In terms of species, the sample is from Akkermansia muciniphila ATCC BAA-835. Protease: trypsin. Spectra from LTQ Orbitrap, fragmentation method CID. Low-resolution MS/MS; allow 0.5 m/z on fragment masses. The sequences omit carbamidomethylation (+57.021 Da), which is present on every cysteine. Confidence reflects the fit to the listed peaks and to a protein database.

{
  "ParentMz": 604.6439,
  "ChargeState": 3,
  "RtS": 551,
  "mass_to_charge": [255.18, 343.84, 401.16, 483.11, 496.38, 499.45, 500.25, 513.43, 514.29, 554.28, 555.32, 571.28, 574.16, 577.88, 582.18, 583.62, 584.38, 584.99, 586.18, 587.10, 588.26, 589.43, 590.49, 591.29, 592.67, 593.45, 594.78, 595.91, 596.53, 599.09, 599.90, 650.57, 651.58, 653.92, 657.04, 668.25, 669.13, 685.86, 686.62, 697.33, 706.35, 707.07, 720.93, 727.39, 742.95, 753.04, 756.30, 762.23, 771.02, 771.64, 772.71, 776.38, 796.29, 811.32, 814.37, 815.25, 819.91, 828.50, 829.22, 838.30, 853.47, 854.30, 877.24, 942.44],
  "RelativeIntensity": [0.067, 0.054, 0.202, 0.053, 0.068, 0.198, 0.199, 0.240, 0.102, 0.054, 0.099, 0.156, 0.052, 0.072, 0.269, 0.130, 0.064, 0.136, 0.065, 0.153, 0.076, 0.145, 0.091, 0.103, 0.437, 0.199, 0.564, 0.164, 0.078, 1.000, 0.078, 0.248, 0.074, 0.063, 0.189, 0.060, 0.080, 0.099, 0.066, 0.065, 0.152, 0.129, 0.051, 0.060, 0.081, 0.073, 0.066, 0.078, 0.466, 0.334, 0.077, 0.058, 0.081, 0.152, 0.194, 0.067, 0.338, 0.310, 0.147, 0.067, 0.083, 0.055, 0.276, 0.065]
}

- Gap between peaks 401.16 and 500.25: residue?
  The gap is 99.09, which matches valine (V), residue mass 99.07.

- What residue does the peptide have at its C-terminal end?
  Arginine (R)

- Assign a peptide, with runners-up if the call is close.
  RDEVVSQQNSRPSGPR
Estimated probability: 0.99

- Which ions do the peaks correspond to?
  756.30: y(7); 657.04: y(12)++; 706.35: y(13)++; 828.50: y(15)++; 401.16: b(3); 500.25: b(4); 343.84: b(6)++; 814.37: b(7); 942.44: b(8); 650.57: b(11)++; 668.25: b(6)-H2O; 796.29: b(7)-H2O; 571.28: a(5); 771.02: y(14)++ or b(14)++; 815.25: b(7) M+1

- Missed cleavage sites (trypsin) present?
  1 altogether: after R1.

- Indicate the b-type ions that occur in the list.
  b3, b4, b6, b7, b8 and b11.

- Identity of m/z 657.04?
  That's y(12)++ at m/z 657.04, in other words the last 12 residues (VSQQNSRPSGPR), charge 2+.